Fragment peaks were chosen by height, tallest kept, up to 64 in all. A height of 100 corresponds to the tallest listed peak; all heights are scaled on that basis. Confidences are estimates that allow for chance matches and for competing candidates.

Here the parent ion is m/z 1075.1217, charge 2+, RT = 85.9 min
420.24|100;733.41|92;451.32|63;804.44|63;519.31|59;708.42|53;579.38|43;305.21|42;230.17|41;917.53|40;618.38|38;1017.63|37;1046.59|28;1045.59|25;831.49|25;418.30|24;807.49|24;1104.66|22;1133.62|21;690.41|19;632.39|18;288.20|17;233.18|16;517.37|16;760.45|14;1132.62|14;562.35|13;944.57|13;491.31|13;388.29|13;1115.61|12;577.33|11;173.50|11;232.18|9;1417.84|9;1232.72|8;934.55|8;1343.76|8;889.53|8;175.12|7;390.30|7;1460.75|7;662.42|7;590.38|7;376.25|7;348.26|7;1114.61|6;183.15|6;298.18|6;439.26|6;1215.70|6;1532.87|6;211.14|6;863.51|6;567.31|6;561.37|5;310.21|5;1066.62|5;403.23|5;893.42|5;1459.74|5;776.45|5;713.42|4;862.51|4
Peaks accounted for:
- 183.15: int. PL-CO
- 211.14: int. PL
- 298.18: int. SPL
- 305.21: whole tag
- 310.21: int. PLV
- 420.24: b1
- 439.26: int. PLVE
- 451.32: y1
- 491.31: a2
- 519.31: b2
- 561.37: y2-H2O
- 562.35: y2-NH3
- 567.31: int. PLVEQ
- 579.38: y2
- 590.38: a3
- 618.38: b3
- 690.41: y3-H2O
- 708.42: y3
- 733.41: b4
- 776.45: a5
- 804.44: b5
- 807.49: y4
- 889.53: a6
- 917.53: b6
- 1017.63: y6
- 1045.59: b7
- 1046.59: b7 isotope
- 1066.62: p-NH3(2+)
- 1104.66: y7
- 1114.61: b8-H2O
- 1132.62: b8
- 1215.70: y8-NH3
- 1232.72: y8
Interpretation: (+304.21)-DVVDALQSPLVEQK(+304.21)
Confidence: 99%
Molecular formula: C83[13C]14H163N19[15N]4O30; Theoretical neutral mass: 2148.2287 Da; Observed mass: 2148.229 Da

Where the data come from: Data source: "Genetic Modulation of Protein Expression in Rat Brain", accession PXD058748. Sample organism: Rattus norvegicus. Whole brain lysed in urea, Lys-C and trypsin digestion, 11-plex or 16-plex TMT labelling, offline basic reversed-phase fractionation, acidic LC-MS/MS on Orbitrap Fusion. Experimental condition: material: whole brain. Enzyme used for proteolysis: trypsin. The instrument in this experiment was Orbitrap Fusion; ions were fragmented by HCD.